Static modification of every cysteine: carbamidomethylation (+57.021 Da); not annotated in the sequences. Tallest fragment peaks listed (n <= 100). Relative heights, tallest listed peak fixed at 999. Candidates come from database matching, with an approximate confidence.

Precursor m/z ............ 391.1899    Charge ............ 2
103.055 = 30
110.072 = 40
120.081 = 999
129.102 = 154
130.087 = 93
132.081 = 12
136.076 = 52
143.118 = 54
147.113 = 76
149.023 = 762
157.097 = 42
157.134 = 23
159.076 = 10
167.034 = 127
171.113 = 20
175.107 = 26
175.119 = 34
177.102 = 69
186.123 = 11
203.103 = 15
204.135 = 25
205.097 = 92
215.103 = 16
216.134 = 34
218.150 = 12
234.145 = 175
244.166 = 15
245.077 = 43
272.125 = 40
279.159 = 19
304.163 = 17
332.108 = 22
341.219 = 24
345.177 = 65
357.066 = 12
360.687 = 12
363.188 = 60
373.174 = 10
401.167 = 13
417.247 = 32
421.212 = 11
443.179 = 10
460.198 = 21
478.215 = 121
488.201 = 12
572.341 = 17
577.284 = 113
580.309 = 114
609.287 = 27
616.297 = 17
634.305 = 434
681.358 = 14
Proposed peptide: FGVDESK
How sure: near certain
Mods: none | Monoisotopic mass: 780.3654 Da | Mass error: -0.2 ppm | Explained intensity: 63% | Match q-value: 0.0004 | Measured neutral mass: 780.365 Da | Order not fixed by the main ion series: none
Peaks accounted for: [(147.113, "y1 +K"), (234.145, "y2 +S"), (363.188, "y3 +E"), (478.215, "y4 +D"), (577.284, "y5 +V"), (634.305, "y6 +G"), (205.097, "b2 +FG"), (304.163, "b3 +V"), (129.102, "y1-H2O"), (130.087, "y1-NH3"), (216.134, "y2-H2O"), (345.177, "y3-H2O"), (616.297, "y6-H2O"), (177.102, "a2"), (157.097, "int GV"), (215.103, "int VD"), (245.077, "int DE"), (272.125, "int GVD"), (332.108, "int DES"), (401.167, "int GVDE"), (120.081, "imm(F)")]

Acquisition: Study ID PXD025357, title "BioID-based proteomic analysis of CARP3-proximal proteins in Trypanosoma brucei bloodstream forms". Sample organism: Trypanosoma brucei. Experimental condition: material: cells; time: bloodstream form. Peptides were produced with trypsin as the protease. Source instrument: Q Exactive. Fragment peaks have been charge-reduced to 1+ wherever their charge could be determined.